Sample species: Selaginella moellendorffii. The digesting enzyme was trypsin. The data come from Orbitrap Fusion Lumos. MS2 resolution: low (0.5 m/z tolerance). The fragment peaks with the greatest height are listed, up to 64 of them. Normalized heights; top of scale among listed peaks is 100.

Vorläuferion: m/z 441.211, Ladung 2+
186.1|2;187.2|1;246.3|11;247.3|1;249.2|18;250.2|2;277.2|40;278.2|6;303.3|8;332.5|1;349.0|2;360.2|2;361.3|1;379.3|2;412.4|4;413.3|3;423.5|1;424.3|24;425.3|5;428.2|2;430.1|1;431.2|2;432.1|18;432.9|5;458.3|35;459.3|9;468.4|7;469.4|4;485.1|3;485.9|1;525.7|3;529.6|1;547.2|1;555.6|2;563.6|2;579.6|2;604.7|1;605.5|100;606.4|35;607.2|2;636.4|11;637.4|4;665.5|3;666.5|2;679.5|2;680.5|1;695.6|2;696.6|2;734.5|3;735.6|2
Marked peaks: 246.3 = y2+ +AR; 458.3 = y4+ +PD; 605.5 = y5+ +F; 303.3 = y5++; 734.5 = y6+ +E; 277.2 = b2+ +FE; 424.3 = b3+ +F; 636.4 = b5+ +PD; 249.2 = a2+; 432.1 = precursor-H2O++; 425.3 = b3+ 13C; 459.3 = y4+ 13C; 606.4 = y5+ 13C; 637.4 = b5+ 13C; 735.6 = y6+ 13C
Candidates, best first:
1) FEFPDAR	99%
Mods: none | Calculated monoisotopic mass: 880.4079 Da | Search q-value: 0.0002 | Neutral mass: 880.407 Da